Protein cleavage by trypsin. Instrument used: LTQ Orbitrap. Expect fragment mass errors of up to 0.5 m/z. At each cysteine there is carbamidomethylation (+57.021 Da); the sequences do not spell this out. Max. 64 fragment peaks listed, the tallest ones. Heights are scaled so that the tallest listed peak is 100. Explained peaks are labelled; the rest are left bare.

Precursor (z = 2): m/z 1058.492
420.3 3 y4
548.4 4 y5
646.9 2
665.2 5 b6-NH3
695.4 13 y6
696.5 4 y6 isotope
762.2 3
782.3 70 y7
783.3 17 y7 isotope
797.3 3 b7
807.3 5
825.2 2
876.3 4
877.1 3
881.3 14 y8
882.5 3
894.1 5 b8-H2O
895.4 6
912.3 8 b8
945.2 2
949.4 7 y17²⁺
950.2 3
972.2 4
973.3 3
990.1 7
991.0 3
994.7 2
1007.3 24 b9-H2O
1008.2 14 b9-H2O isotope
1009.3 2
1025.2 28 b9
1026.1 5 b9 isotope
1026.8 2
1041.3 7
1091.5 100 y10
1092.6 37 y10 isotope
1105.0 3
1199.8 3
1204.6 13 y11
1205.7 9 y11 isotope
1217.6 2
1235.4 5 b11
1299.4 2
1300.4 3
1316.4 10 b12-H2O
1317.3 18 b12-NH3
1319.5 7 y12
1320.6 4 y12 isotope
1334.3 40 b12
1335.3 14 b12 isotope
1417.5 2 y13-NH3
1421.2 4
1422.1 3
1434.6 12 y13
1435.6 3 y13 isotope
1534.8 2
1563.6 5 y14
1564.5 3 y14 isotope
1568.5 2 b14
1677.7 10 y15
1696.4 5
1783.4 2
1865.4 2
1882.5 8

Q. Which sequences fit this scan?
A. SMGYNEDDLPLVSFQSVSK
Probability correct: 99%
Close rivals: nothing close

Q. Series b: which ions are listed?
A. b7, b8, b9, b11, b12 and b14.

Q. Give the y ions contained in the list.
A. y4, y5, y6, y7, y8, y10, y11, y12, y13, y14, y15 and y17.

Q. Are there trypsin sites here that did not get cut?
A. Zero missed sites.

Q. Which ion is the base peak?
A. The ion observed at m/z 1091.5 is y10. It represents the last 10 residues (PLVSFQSVSK), charge 1+.